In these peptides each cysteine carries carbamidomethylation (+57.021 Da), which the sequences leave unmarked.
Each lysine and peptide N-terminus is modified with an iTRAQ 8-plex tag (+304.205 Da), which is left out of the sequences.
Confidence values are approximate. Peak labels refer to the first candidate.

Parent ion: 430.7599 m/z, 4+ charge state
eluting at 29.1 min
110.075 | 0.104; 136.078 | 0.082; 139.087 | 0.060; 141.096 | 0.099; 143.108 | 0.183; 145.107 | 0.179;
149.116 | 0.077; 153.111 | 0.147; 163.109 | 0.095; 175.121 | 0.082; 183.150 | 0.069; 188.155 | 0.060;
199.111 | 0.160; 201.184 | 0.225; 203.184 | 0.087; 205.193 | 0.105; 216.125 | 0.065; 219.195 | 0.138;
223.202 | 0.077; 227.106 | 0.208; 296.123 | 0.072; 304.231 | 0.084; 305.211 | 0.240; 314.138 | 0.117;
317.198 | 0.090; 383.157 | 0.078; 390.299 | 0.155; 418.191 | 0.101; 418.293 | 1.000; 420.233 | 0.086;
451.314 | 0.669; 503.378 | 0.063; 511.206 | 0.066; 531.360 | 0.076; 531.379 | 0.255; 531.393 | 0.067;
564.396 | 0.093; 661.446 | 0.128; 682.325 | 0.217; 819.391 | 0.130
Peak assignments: y_1 +K at 451.314, y_2 +L at 564.396, y_3 +P at 661.446, b_1 +L at 418.293, b_2 +L at 531.379, a_1 at 390.299, a_2 at 503.378, whole tag at 305.211
Candidates, best first:
1) LLPESSQPLK: 0.90
Precursor error: -16.7 ppm; Organism: Felis catus; Neutral mass: 1719.010 Da; Stretches of unproven order: P3-Q7

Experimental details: Source organism: Felis catus. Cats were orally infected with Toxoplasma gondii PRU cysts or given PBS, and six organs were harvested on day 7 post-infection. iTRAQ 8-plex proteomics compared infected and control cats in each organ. Sample details: time: 7 days post-infection. Proteins were subjected to digestion with trypsin. Spectra were acquired on TripleTOF 5600.